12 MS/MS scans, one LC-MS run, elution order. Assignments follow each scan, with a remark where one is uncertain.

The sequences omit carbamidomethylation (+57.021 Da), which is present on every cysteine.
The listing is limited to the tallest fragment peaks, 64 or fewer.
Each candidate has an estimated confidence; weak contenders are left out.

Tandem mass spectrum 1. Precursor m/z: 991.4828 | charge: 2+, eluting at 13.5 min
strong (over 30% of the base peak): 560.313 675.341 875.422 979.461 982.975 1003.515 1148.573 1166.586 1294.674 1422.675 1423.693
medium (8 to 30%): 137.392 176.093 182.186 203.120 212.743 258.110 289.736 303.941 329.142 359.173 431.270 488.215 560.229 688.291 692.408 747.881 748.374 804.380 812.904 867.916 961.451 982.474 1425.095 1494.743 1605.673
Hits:
1. MVQEAERYKAEDEVQR isolated at M+1, toss-up, 60%
2. none of these, toss-up, 40%
Peaks accounted for: {"y(11)": 1422.68, "b(3)": 359.17, "b(4)": 488.22, "b(6)": 688.29, "a(2)": 203.12, "parent-17^2+": 982.47, "parent-17^2+ M+1": 982.98}

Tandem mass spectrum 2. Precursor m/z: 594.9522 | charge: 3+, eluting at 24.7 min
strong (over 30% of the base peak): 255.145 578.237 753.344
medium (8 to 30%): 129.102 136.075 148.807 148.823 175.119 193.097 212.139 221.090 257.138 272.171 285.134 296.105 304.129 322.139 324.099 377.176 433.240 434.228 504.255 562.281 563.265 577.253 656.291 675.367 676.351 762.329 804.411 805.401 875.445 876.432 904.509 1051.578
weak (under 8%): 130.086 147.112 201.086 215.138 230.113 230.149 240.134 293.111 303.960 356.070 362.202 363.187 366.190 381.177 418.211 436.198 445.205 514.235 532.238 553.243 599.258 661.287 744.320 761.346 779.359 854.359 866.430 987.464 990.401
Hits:
1. QKYEETQAELEASQ[Deamidated]K, likely, 80%
2. QKYEETQ[Deamidated]AELEASQK, long shot, 5%
Localization is not certain.
Peaks accounted for (best match): {"y(1)": 147.11, "y(3)": 363.19, "y(4)": 434.23, "y(5)": 563.27, "y(6)": 676.35, "y(7)": 805.40, "y(8)": 876.43, "b(6)": 779.36, "y(1)-18": 129.10, "y(1)-17": 130.09, "y(9)-17": 987.46, "b(2)-17": 240.13, "b(4)-17": 532.24, "b(5)-17": 661.29, "b(6)-18": 761.35, "b(6)-17": 762.33, "b(6)-18^2+": 381.18, "b(7)-18^2+": 445.21, "Y immonium": 136.08}

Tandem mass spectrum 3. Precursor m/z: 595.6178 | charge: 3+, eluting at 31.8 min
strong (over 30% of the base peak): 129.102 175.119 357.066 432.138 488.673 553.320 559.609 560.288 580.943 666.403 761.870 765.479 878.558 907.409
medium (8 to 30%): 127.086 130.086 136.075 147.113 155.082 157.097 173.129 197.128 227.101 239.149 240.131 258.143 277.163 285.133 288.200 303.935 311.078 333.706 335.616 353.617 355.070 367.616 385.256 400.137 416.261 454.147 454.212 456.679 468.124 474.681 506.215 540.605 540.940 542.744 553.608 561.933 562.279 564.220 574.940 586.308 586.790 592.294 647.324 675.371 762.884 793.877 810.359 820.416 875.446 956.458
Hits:
1. TPGAM[Oxidation]EHELVLHQLR with a calcium ion in place of two protons (+37.947 Da); the site is not settled, very likely, 85%
2. none of these, long shot, 15%
Peaks accounted for: {"y(1)": 175.12, "y(2)": 288.20, "y(3)": 416.26, "y(4)": 553.32, "y(4)^2+": 277.16, "y(5)": 666.40, "y(5)^2+": 333.71, "y(6)": 765.48, "y(7)": 878.56, "y(13)^2+": 793.88, "y(14)^3+": 561.93, "b(8)^2+": 454.15, "y(10)-18^2+": 647.32, "y(13)-64^2+": 761.87}

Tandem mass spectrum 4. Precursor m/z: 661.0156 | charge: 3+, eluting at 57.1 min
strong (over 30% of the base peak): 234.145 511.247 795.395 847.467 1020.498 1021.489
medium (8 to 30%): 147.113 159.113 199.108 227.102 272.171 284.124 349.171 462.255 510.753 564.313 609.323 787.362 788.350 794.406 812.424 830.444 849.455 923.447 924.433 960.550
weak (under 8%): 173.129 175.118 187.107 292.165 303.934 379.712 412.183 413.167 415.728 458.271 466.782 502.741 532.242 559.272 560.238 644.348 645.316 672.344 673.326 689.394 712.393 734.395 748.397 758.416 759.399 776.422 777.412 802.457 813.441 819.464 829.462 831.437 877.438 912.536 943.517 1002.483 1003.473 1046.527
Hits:
1. YKVLNASAIPEGQFIDSK isolated at M+1, very likely, 85%
2. none of these, long shot, 15%
PTMs: none
Cleavages seen: 11 of 17
Residues the ladder does not order: Y1-K2, V3-A6, S7-A8, G12-Q13
Peaks accounted for: {"y(1)": 147.11, "y(2)": 234.15, "y(3)": 349.17, "y(4)": 462.26, "y(5)": 609.32, "y(7)": 794.41, "y(8)": 923.45, "y(9)": 1020.50, "y(9)^2+": 510.75, "b(2)": 292.17, "b(6)": 689.39, "b(8)": 847.47, "b(9)": 960.55, "y(9)-18": 1002.48, "y(9)-17": 1003.47, "b(7)-18": 758.42, "b(7)-17": 759.40, "b(7)-18^2+": 379.71, "b(8)-18": 829.46, "b(8)-17": 830.44, "b(8)-17^2+": 415.73, "b(9)-17": 943.52, "int. PE-28": 199.11, "int. PE": 227.10, "int. PEG": 284.12, "int. PEGQ": 412.18}

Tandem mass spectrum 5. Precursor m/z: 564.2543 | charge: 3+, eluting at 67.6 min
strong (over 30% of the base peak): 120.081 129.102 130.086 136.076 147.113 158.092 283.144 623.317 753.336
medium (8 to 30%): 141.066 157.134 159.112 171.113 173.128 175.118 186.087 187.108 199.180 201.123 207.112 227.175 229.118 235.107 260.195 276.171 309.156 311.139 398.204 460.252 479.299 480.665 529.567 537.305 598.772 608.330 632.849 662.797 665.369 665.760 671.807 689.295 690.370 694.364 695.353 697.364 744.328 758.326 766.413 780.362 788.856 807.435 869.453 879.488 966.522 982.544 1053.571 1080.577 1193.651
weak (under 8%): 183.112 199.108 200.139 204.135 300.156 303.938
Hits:
1. NAYEESLDQLETLK and a calcium ion in place of two protons (+37.947 Da), position not fixed by the fragments, toss-up, 40%
2. none of these, toss-up, 60%
Peaks accounted for: {"y(1)": 147.11, "y(2)": 260.20, "y(11)^2+": 671.81, "y(12)^2+": 753.34, "y(13)^2+": 788.86, "b(2)": 186.09, "y(1)-18": 129.10, "y(1)-17": 130.09, "y(10)-17^2+": 598.77, "y(11)-18^2+": 662.80, "y(12)-18^2+": 744.33, "a(2)": 158.09, "Y immonium": 136.08}

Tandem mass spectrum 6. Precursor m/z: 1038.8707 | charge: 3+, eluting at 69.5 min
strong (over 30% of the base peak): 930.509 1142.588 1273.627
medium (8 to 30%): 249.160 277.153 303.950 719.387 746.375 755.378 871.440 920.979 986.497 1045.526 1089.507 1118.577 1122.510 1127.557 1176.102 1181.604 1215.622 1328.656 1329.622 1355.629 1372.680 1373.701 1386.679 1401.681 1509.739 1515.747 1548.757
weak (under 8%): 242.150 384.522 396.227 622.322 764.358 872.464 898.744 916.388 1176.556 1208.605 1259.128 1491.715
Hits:
1. LYTEAWDKDKIQIHVMPDTPEIMLAR isolated at M+1, very likely, 90%
PTMs: none
Cleavages seen: 10 of 25
Residues the ladder does not order: L1-Y2, T3-W6, D7-D9, K10-Q12, T19-R26
Peaks accounted for: {"y(8)": 930.51, "y(9)": 1045.53, "y(10)": 1142.59, "y(11)": 1273.63, "y(12)": 1372.68, "y(13)": 1509.74, "y(13)^2+": 755.38, "b(2)": 277.15, "b(6)": 764.36, "b(9)": 1122.51, "b(12)^2+": 746.38, "b(14)^2+": 871.44, "b(15)^2+": 920.98, "b(16)^2+": 986.50, "y(13)-18": 1491.72, "a(2)": 249.16, "int. IQ": 242.15}

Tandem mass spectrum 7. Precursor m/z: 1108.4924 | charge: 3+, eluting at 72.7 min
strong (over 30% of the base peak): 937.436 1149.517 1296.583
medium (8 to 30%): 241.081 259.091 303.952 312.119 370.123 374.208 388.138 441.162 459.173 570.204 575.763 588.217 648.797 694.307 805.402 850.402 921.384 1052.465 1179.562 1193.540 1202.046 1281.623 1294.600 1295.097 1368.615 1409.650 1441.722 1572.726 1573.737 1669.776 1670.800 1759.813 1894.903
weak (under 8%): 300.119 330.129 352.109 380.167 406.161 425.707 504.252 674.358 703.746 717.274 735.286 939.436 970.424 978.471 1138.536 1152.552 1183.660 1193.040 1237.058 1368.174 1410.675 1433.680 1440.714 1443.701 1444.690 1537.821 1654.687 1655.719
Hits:
1. EAEEEFWQN[Deamidated]QHPQPYIFPDSPGGTSFER, toss-up, 50%
2. EAEEEFWQ[Deamidated]NQHPQPYIFPDSPGGTSFER, long shot, 20%
3. EAEEEFWQNQ[Deamidated]HPQPYIFPDSPGGTSFER, long shot, 20%
Localization is not certain.
Peaks accounted for (best match): {"y(8)": 850.40, "y(8)^2+": 425.71, "y(9)": 937.44, "y(10)": 1052.47, "y(11)": 1149.52, "y(12)": 1296.58, "y(12)^2+": 648.80, "y(13)": 1409.65, "y(14)": 1572.73, "y(15)": 1669.78, "y(17)": 1894.90, "y(21)^2+": 1202.05, "y(22)^2+": 1295.10, "y(23)^2+": 1368.62, "b(3)": 330.13, "b(4)": 459.17, "b(5)": 588.22, "b(6)": 735.29, "b(13)": 1654.69, "y(17)-17^2+": 939.44, "y(21)-18^2+": 1193.04, "y(21)-17^2+": 1193.54, "b(3)-18": 312.12, "b(4)-18": 441.16, "b(5)-18": 570.20, "b(6)-18": 717.27, "int. EE-18": 241.08, "int. EE": 259.09, "int. PDS": 300.12, "int. EEE-18": 370.12, "int. PYI": 374.21, "int. EEE": 388.14, "int. EEF": 406.16, "y(14) M+1": 1573.74}

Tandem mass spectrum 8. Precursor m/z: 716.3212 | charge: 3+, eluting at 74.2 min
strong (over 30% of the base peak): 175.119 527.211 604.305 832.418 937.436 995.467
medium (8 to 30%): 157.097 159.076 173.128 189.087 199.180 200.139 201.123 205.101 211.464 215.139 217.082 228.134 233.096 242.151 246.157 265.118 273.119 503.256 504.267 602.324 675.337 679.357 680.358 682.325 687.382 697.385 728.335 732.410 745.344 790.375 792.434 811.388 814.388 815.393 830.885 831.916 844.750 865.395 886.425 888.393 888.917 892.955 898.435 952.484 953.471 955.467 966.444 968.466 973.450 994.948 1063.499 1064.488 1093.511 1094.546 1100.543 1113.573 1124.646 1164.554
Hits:
1. GTGGVDTAAVADVYDISNIDR with a calcium ion in place of two protons (+37.947 Da) (unlocalised), very likely, 90%
Peaks accounted for: {"y(1)": 175.12, "y(5)": 604.31, "y(7)": 832.42, "y(9)": 1094.55, "y(15)^2+": 830.89, "y(16)^2+": 888.39, "y(18)^2+": 966.44, "y(19)^2+": 994.95, "b(2)": 159.08, "b(4)": 273.12, "y(7)-17": 815.39, "b(10)-18": 811.39, "int. AAV": 242.15}

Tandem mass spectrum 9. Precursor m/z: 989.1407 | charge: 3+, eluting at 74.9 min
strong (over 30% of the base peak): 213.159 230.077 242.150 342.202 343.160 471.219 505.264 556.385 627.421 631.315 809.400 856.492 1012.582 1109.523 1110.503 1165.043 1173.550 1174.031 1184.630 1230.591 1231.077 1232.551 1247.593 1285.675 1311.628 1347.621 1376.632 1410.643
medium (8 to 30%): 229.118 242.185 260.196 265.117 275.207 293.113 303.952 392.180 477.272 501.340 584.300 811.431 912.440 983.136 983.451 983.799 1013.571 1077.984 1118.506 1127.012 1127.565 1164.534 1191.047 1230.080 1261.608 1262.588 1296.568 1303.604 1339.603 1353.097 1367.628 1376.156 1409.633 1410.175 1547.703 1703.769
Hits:
1. IVEYLQSYDEITAMTGDGVNDAPALKK, carrying an aluminium ion in place of three protons (+23.958 Da) at an undetermined site, toss-up, 40%
2. none of these, toss-up, 60%
Peaks accounted for: {"y(2)": 275.21, "y(5)": 556.39, "y(6)": 627.42, "y(8)": 856.49, "y(10)": 1012.58, "y(12)": 1184.63, "y(13)": 1285.68, "y(21)^2+": 1110.50, "y(23)^2+": 1231.08, "b(2)": 213.16, "b(3)": 342.20, "b(4)": 505.26, "b(26)^2+": 1410.18, "y(12)-17^2+": 584.30, "y(24)-18^2+": 1303.60, "a(4)": 477.27, "parent-18^3+": 983.14, "parent-17^3+": 983.45, "int. GDG": 230.08, "int. VEY": 392.18}

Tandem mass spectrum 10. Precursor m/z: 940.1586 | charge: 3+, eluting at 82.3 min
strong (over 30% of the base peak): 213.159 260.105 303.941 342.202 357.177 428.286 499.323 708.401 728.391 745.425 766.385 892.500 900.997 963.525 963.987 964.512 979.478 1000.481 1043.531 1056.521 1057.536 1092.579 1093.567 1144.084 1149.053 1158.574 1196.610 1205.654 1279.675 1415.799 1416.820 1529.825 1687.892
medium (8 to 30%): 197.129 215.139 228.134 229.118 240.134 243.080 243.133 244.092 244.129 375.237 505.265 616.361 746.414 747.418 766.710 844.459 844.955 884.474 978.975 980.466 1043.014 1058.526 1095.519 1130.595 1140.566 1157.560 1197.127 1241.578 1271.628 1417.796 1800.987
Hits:
1. MQGTLEDQIISANPLLEAFGNAKTVR isolated at M+2, toss-up, 45%
2. MQGTLEDQ[Deamidated]IISANPLLEAFGNAKTVR isolated at M+1, toss-up, 40%
The 1 Da shift has two readings: isotope or deamidation.
Peaks accounted for (best match): {"y(3)": 375.24, "y(7)": 745.43, "y(8)": 892.50, "y(9)": 963.53, "y(10)": 1092.58, "y(11)": 1205.65, "y(13)": 1415.80, "y(13)^2+": 708.40, "y(14)": 1529.83, "y(16)": 1687.89, "y(16)^2+": 844.46, "y(17)": 1800.99, "y(17)^2+": 901.00, "b(2)": 260.11, "y(7)-17": 728.39, "b(2)-17": 243.08, "int. DQI": 357.18, "y(16)^2+ M+1": 844.96}

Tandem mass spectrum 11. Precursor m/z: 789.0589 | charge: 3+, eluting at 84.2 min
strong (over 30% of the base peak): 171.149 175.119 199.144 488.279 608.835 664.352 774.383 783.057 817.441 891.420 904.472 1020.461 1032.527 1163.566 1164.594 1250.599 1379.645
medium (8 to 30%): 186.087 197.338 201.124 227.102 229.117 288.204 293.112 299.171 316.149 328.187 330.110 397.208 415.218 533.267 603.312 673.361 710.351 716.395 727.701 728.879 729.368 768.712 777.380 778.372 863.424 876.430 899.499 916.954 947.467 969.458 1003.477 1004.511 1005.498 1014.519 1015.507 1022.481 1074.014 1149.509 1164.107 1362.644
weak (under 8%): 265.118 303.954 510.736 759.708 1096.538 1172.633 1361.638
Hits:
1. ANLLQAEIEELRATLEQTER with a calcium ion in place of two protons (+37.947 Da); the site is not settled, toss-up, 40%
2. none of these, toss-up, 60%
Peaks accounted for: {"y(1)": 175.12, "y(4)": 533.27, "y(8)": 947.47, "y(10)^2+": 608.84, "y(11)^2+": 673.36, "b(2)": 186.09, "b(3)": 299.17, "b(8)": 891.42, "b(9)": 1020.46, "b(10)": 1149.51, "b(16)^2+": 916.95, "y(11)-18^2+": 664.35, "y(12)-18^2+": 728.88, "y(12)-17^2+": 729.37, "a(8)": 863.42, "parent-18^3+": 783.06, "int. ATLE": 415.22}

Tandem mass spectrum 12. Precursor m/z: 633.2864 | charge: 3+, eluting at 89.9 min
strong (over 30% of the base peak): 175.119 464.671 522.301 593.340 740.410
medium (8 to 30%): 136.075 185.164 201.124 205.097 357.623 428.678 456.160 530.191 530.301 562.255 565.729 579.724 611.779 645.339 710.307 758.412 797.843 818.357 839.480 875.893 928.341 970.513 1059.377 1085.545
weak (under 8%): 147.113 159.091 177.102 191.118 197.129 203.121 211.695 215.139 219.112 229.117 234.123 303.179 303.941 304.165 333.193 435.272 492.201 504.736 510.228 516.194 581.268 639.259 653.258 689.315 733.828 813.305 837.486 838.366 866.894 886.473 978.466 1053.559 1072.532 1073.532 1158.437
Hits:
1. FGVEQDVDMVFASFIR plus a calcium ion in place of two protons (+37.947 Da), site not determined, very likely, 90%
Peaks accounted for: {"y(1)": 175.12, "y(3)": 435.27, "y(4)": 522.30, "y(5)": 593.34, "y(6)": 740.41, "y(7)": 839.48, "y(8)": 970.51, "y(9)": 1085.55, "y(13)^2+": 797.84, "y(15)^2+": 875.89, "b(2)": 205.10, "b(3)": 304.17, "b(7)": 813.31, "b(8)": 928.34, "b(9)": 1059.38, "b(10)": 1158.44, "y(15)-18^2+": 866.89, "a(2)": 177.10, "int. FA-28": 191.12, "int. VE-28": 201.12, "int. FA": 219.11, "int. VE": 229.12}

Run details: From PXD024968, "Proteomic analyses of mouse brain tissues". In terms of species, the sample is from Mus musculus. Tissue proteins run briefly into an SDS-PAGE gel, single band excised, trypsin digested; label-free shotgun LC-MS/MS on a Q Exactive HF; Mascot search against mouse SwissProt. The peptides result from digestion with trypsin. Spectra were acquired by HCD fragmentation; the instrument was Q Exactive HF.